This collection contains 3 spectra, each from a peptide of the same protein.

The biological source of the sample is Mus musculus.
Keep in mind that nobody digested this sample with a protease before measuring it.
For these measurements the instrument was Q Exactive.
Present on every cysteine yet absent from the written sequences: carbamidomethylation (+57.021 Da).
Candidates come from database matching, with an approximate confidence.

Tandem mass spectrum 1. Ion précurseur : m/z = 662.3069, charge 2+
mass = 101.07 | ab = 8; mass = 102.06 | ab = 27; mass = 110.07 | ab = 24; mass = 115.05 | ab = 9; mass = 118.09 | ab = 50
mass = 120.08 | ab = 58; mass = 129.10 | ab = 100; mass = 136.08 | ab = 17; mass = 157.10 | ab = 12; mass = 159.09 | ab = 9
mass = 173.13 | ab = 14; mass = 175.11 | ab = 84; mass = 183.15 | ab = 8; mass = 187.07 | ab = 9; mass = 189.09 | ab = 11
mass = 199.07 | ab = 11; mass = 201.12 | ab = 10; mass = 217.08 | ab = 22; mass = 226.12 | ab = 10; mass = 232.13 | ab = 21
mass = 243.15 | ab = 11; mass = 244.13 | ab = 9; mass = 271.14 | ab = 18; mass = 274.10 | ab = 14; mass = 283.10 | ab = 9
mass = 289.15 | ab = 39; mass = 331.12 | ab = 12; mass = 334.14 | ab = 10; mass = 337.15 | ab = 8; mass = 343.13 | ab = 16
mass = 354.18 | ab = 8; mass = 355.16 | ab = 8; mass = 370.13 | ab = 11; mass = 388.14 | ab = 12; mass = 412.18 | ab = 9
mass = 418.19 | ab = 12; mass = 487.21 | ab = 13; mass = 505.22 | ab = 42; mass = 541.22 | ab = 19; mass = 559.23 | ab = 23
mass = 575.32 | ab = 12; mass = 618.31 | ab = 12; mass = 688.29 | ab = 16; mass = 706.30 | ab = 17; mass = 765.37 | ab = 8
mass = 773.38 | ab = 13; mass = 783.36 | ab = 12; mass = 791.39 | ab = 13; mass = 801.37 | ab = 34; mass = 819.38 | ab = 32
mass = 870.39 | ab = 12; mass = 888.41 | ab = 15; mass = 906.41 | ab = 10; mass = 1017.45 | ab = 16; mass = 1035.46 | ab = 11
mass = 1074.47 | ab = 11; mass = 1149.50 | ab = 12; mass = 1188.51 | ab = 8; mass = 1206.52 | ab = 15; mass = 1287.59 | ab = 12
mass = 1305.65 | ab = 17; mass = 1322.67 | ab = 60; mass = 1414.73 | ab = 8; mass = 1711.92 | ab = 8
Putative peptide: EDKGEFLSEGGGV
Est. probability: 0.99
Not ruled out: none found
Explained peaks:
mass = 101.07 | ab = 8 | ann = ?; mass = 102.06 | ab = 27 | ann = a1; mass = 110.07 | ab = 24 | ann = ?; mass = 115.05 | ab = 9 | ann = int GG; mass = 118.09 | ab = 50 | ann = y1
mass = 120.08 | ab = 58 | ann = immonium F; mass = 129.10 | ab = 100 | ann = ?; mass = 136.08 | ab = 17 | ann = ?; mass = 157.10 | ab = 12 | ann = y2-18; mass = 159.09 | ab = 9 | ann = ?
mass = 173.13 | ab = 14 | ann = int LS-28; mass = 175.11 | ab = 84 | ann = y2; mass = 183.15 | ab = 8 | ann = ?; mass = 187.07 | ab = 9 | ann = int GE; mass = 189.09 | ab = 11 | ann = ?
mass = 199.07 | ab = 11 | ann = ?; mass = 201.12 | ab = 10 | ann = int LS; mass = 217.08 | ab = 22 | ann = a2; mass = 226.12 | ab = 10 | ann = ?; mass = 232.13 | ab = 21 | ann = y3
mass = 243.15 | ab = 11 | ann = ?; mass = 244.13 | ab = 9 | ann = int DK; mass = 271.14 | ab = 18 | ann = y4-18; mass = 274.10 | ab = 14 | ann = int SEG; mass = 283.10 | ab = 9 | ann = ?
mass = 289.15 | ab = 39 | ann = y4; mass = 331.12 | ab = 12 | ann = int SEGG; mass = 334.14 | ab = 10 | ann = int GEF; mass = 337.15 | ab = 8 | ann = ?; mass = 343.13 | ab = 16 | ann = ?
mass = 354.18 | ab = 8 | ann = ?; mass = 355.16 | ab = 8 | ann = b3-18; mass = 370.13 | ab = 11 | ann = ?; mass = 388.14 | ab = 12 | ann = ?; mass = 412.18 | ab = 9 | ann = b4-18
mass = 418.19 | ab = 12 | ann = y5; mass = 487.21 | ab = 13 | ann = y6-18; mass = 505.22 | ab = 42 | ann = y6; mass = 541.22 | ab = 19 | ann = b5-18; mass = 559.23 | ab = 23 | ann = b5
mass = 575.32 | ab = 12 | ann = ?; mass = 618.31 | ab = 12 | ann = y7; mass = 688.29 | ab = 16 | ann = b6-18; mass = 706.30 | ab = 17 | ann = b6; mass = 765.37 | ab = 8 | ann = y8
mass = 773.38 | ab = 13 | ann = ?; mass = 783.36 | ab = 12 | ann = ?; mass = 791.39 | ab = 13 | ann = a7; mass = 801.37 | ab = 34 | ann = b7-18; mass = 819.38 | ab = 32 | ann = b7
mass = 870.39 | ab = 12 | ann = ?; mass = 888.41 | ab = 15 | ann = b8-18; mass = 906.41 | ab = 10 | ann = b8; mass = 1017.45 | ab = 16 | ann = b9-18; mass = 1035.46 | ab = 11 | ann = b9
mass = 1074.47 | ab = 11 | ann = b10-18; mass = 1149.50 | ab = 12 | ann = b11; mass = 1188.51 | ab = 8 | ann = b12-18; mass = 1206.52 | ab = 15 | ann = b12; mass = 1287.59 | ab = 12 | ann = ?
mass = 1305.65 | ab = 17 | ann = ?; mass = 1322.67 | ab = 60 | ann = ?; mass = 1414.73 | ab = 8 | ann = ?; mass = 1711.92 | ab = 8 | ann = ?

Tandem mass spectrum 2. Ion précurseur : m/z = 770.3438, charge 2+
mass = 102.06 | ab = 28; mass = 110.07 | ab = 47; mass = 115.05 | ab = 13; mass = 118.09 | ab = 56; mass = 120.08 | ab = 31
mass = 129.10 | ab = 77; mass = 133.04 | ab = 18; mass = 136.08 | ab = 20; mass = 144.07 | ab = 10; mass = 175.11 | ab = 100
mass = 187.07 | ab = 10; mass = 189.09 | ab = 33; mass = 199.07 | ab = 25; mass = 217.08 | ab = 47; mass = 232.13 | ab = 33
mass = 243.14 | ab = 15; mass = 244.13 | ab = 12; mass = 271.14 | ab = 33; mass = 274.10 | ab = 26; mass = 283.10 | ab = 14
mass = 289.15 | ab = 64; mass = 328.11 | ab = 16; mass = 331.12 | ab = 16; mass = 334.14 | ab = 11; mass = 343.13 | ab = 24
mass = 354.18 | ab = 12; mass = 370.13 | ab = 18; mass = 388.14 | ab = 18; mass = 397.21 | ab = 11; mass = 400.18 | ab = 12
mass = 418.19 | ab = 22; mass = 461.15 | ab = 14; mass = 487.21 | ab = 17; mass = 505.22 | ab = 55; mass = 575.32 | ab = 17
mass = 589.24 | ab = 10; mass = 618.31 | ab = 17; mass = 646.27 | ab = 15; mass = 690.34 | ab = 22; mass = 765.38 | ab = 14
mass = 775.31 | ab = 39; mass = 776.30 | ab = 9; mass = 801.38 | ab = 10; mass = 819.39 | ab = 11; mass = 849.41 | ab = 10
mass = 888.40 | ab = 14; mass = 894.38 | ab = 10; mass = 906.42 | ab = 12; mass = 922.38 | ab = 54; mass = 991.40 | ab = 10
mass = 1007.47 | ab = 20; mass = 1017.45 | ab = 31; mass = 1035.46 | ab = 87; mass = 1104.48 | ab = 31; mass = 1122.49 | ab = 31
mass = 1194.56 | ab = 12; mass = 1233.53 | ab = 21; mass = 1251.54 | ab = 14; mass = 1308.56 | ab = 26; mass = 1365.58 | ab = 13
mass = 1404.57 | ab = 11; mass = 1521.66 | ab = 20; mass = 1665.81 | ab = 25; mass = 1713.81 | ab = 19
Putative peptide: DTEDKGEFLSEGGGV
Est. probability: 0.99
Not ruled out: none found
Explained peaks:
mass = 102.06 | ab = 28 | ann = immonium E; mass = 110.07 | ab = 47 | ann = ?; mass = 115.05 | ab = 13 | ann = int GG; mass = 118.09 | ab = 56 | ann = y1; mass = 120.08 | ab = 31 | ann = immonium F
mass = 129.10 | ab = 77 | ann = ?; mass = 133.04 | ab = 18 | ann = ?; mass = 136.08 | ab = 20 | ann = ?; mass = 144.07 | ab = 10 | ann = ?; mass = 175.11 | ab = 100 | ann = y2
mass = 187.07 | ab = 10 | ann = int GE; mass = 189.09 | ab = 33 | ann = a2; mass = 199.07 | ab = 25 | ann = b2-18; mass = 217.08 | ab = 47 | ann = b2; mass = 232.13 | ab = 33 | ann = y3
mass = 243.14 | ab = 15 | ann = ?; mass = 244.13 | ab = 12 | ann = int DK; mass = 271.14 | ab = 33 | ann = y4-18; mass = 274.10 | ab = 26 | ann = int SEG; mass = 283.10 | ab = 14 | ann = ?
mass = 289.15 | ab = 64 | ann = y4; mass = 328.11 | ab = 16 | ann = b3-18; mass = 331.12 | ab = 16 | ann = int SEGG; mass = 334.14 | ab = 11 | ann = int GEF; mass = 343.13 | ab = 24 | ann = ?
mass = 354.18 | ab = 12 | ann = ?; mass = 370.13 | ab = 18 | ann = ?; mass = 388.14 | ab = 18 | ann = ?; mass = 397.21 | ab = 11 | ann = ?; mass = 400.18 | ab = 12 | ann = y5-18
mass = 418.19 | ab = 22 | ann = y5; mass = 461.15 | ab = 14 | ann = b4; mass = 487.21 | ab = 17 | ann = y6-18; mass = 505.22 | ab = 55 | ann = y6; mass = 575.32 | ab = 17 | ann = ?
mass = 589.24 | ab = 10 | ann = b5; mass = 618.31 | ab = 17 | ann = y7; mass = 646.27 | ab = 15 | ann = b6; mass = 690.34 | ab = 22 | ann = ?; mass = 765.38 | ab = 14 | ann = y8
mass = 775.31 | ab = 39 | ann = b7; mass = 776.30 | ab = 9 | ann = ?; mass = 801.38 | ab = 10 | ann = ?; mass = 819.39 | ab = 11 | ann = ?; mass = 849.41 | ab = 10 | ann = ?
mass = 888.40 | ab = 14 | ann = ?; mass = 894.38 | ab = 10 | ann = a8; mass = 906.42 | ab = 12 | ann = ?; mass = 922.38 | ab = 54 | ann = b8; mass = 991.40 | ab = 10 | ann = ?
mass = 1007.47 | ab = 20 | ann = a9; mass = 1017.45 | ab = 31 | ann = b9-18; mass = 1035.46 | ab = 87 | ann = b9; mass = 1104.48 | ab = 31 | ann = b10-18; mass = 1122.49 | ab = 31 | ann = b10
mass = 1194.56 | ab = 12 | ann = y12; mass = 1233.53 | ab = 21 | ann = b11-18; mass = 1251.54 | ab = 14 | ann = b11; mass = 1308.56 | ab = 26 | ann = b12; mass = 1365.58 | ab = 13 | ann = b13
mass = 1404.57 | ab = 11 | ann = ?; mass = 1521.66 | ab = 20 | ann = ?; mass = 1665.81 | ab = 25 | ann = ?; mass = 1713.81 | ab = 19 | ann = ?

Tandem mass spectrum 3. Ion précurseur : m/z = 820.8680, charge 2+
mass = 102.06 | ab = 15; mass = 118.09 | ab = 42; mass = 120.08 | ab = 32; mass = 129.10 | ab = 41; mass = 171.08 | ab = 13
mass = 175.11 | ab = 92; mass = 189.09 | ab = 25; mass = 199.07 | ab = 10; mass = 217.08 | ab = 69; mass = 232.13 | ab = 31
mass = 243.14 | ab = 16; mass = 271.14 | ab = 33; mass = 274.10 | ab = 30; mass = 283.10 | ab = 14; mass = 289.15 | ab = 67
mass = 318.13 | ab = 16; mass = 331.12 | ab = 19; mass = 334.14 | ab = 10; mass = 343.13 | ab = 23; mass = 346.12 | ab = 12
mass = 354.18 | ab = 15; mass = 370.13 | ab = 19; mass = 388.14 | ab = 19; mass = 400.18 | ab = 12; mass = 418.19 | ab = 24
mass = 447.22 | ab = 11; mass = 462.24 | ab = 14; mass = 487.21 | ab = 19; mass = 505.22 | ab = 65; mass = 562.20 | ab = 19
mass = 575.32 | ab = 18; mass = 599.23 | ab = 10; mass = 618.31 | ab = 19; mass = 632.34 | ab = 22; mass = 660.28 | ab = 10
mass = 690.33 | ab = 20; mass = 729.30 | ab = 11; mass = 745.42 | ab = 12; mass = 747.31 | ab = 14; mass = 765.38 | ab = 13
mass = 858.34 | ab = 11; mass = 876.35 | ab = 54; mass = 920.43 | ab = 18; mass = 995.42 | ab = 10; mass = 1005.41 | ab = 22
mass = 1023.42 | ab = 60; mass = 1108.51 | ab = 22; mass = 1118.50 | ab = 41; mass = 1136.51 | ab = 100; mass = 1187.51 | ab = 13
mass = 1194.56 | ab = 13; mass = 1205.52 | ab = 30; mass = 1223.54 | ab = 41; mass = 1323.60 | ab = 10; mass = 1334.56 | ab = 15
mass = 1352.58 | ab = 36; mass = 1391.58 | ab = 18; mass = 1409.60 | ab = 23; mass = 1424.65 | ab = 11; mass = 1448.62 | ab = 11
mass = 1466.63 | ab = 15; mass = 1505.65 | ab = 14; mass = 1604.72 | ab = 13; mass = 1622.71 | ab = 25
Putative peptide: TDTEDKGEFLSEGGGV
Est. probability: 0.99
Not ruled out: none found
Explained peaks:
mass = 102.06 | ab = 15 | ann = immonium E; mass = 118.09 | ab = 42 | ann = y1; mass = 120.08 | ab = 32 | ann = immonium F; mass = 129.10 | ab = 41 | ann = ?; mass = 171.08 | ab = 13 | ann = ?
mass = 175.11 | ab = 92 | ann = y2; mass = 189.09 | ab = 25 | ann = a2; mass = 199.07 | ab = 10 | ann = b2-18; mass = 217.08 | ab = 69 | ann = b2; mass = 232.13 | ab = 31 | ann = y3
mass = 243.14 | ab = 16 | ann = ?; mass = 271.14 | ab = 33 | ann = y4-18; mass = 274.10 | ab = 30 | ann = int SEG; mass = 283.10 | ab = 14 | ann = ?; mass = 289.15 | ab = 67 | ann = y4
mass = 318.13 | ab = 16 | ann = b3; mass = 331.12 | ab = 19 | ann = int SEGG; mass = 334.14 | ab = 10 | ann = int GEF; mass = 343.13 | ab = 23 | ann = ?; mass = 346.12 | ab = 12 | ann = int DTE
mass = 354.18 | ab = 15 | ann = ?; mass = 370.13 | ab = 19 | ann = ?; mass = 388.14 | ab = 19 | ann = ?; mass = 400.18 | ab = 12 | ann = y5-18; mass = 418.19 | ab = 24 | ann = y5
mass = 447.22 | ab = 11 | ann = int GEFL; mass = 462.24 | ab = 14 | ann = int KGEF; mass = 487.21 | ab = 19 | ann = y6-18; mass = 505.22 | ab = 65 | ann = y6; mass = 562.20 | ab = 19 | ann = b5
mass = 575.32 | ab = 18 | ann = ?; mass = 599.23 | ab = 10 | ann = ?; mass = 618.31 | ab = 19 | ann = y7; mass = 632.34 | ab = 22 | ann = ?; mass = 660.28 | ab = 10 | ann = ?
mass = 690.33 | ab = 20 | ann = ?; mass = 729.30 | ab = 11 | ann = b7-18; mass = 745.42 | ab = 12 | ann = ?; mass = 747.31 | ab = 14 | ann = b7; mass = 765.38 | ab = 13 | ann = y8
mass = 858.34 | ab = 11 | ann = b8-18; mass = 876.35 | ab = 54 | ann = b8; mass = 920.43 | ab = 18 | ann = ?; mass = 995.42 | ab = 10 | ann = ?; mass = 1005.41 | ab = 22 | ann = b9-18
mass = 1023.42 | ab = 60 | ann = b9; mass = 1108.51 | ab = 22 | ann = a10; mass = 1118.50 | ab = 41 | ann = b10-18; mass = 1136.51 | ab = 100 | ann = b10; mass = 1187.51 | ab = 13 | ann = ?
mass = 1194.56 | ab = 13 | ann = y12; mass = 1205.52 | ab = 30 | ann = b11-18; mass = 1223.54 | ab = 41 | ann = b11; mass = 1323.60 | ab = 10 | ann = y13; mass = 1334.56 | ab = 15 | ann = b12-18
mass = 1352.58 | ab = 36 | ann = b12; mass = 1391.58 | ab = 18 | ann = b13-18; mass = 1409.60 | ab = 23 | ann = b13; mass = 1424.65 | ab = 11 | ann = y14; mass = 1448.62 | ab = 11 | ann = b14-18
mass = 1466.63 | ab = 15 | ann = b14; mass = 1505.65 | ab = 14 | ann = b15-18; mass = 1604.72 | ab = 13 | ann = ?; mass = 1622.71 | ab = 25 | ann = ?

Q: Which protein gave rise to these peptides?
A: Fibrinogen alpha chain (Fga, E9PV24).

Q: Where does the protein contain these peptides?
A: TDTEDKGEFLSEGGGV (20-35), DTEDKGEFLSEGGGV (21-35), EDKGEFLSEGGGV (23-35).

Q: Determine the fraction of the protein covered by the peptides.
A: Sequence coverage: 16/789 residues, 2%.